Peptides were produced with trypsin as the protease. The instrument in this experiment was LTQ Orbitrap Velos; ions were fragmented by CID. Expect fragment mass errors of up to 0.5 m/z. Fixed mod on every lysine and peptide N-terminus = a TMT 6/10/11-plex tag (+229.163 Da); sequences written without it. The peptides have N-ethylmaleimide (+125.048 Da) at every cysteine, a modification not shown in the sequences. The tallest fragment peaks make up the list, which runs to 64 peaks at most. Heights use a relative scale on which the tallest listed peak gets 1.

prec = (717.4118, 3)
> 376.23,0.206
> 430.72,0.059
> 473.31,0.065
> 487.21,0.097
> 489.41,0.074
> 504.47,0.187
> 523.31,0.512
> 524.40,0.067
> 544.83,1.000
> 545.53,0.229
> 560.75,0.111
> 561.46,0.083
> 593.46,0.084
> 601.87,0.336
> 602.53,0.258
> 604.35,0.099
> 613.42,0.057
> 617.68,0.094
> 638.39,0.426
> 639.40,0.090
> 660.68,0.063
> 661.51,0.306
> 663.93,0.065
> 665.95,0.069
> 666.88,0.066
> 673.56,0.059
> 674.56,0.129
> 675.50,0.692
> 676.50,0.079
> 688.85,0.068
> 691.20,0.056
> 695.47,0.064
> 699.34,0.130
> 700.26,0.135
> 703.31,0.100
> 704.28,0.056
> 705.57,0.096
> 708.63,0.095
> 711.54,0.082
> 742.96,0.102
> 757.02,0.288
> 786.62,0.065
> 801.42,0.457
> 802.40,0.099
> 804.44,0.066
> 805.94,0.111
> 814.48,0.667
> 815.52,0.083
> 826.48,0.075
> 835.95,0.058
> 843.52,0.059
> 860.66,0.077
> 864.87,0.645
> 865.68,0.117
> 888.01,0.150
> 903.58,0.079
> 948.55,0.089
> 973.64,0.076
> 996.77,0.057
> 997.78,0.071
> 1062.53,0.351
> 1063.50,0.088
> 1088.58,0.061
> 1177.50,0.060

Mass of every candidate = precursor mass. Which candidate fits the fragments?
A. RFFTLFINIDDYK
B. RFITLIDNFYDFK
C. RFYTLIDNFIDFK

It's B: RFITLIDNFYDFK. Totals of matched b and y ions: 4 for A, 18 for B and 7 for C.

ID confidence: 0.99
What each peak is: b7(2+) (544.83) | b9(2+) (675.50) | b11(2+) (814.48) | y2 (523.31) | y4 (801.42) | y3 (638.39) | y6 (1062.53) | b8(2+) (601.87) | b10(2+) (757.02) | y1 (376.23) | b12(2+) (888.01) | y4 13C (802.40) | b6(2+) (487.21) | y3 13C (639.40) | y5 (948.55) | y6 13C (1063.50) | precursor-H2O(3+) (711.54) | b5 (860.66) | b6 (973.64) | y2 13C (524.40) | b7 (1088.58) | y7 (1177.50) | b5(2+) (430.72) | b5-NH3 (843.52)